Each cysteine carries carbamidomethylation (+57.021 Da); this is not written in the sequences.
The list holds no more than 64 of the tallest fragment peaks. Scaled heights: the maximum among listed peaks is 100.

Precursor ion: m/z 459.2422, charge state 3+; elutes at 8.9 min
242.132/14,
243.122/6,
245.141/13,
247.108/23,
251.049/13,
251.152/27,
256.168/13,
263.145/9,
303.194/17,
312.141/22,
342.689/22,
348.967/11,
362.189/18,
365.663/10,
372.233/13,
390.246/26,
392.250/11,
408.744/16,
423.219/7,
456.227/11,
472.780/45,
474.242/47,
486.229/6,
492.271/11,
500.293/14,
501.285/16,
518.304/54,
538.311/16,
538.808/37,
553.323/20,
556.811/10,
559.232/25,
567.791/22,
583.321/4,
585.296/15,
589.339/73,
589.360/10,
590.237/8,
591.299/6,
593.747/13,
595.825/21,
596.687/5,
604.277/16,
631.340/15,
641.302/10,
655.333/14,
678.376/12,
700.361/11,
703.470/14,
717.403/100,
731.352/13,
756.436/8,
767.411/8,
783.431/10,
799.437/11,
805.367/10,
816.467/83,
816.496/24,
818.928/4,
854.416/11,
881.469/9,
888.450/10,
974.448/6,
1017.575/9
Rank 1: GGADMKVQAQSKR 0.99
Modifications: none | Calculated mass: 1374.7038 Da | Intensity explained: 48%
Ion assignments:
mz,ion
390.25,y3
518.30,y4
589.34,y5
717.40,y6
816.47,y7
408.74,y7++
472.78,y8++
538.31,y9++
595.83,y10++
631.34,y11++
372.23,y3-H2O
500.29,y4-H2O
501.29,y4-NH3
700.36,y6-NH3
799.44,y7-NH3
641.30,b7-H2O
474.24,int. DMKV

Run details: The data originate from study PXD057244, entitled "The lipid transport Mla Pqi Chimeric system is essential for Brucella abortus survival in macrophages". organism=Brucella abortus. Protein cleavage by trypsin. Measured on timsTOF Pro.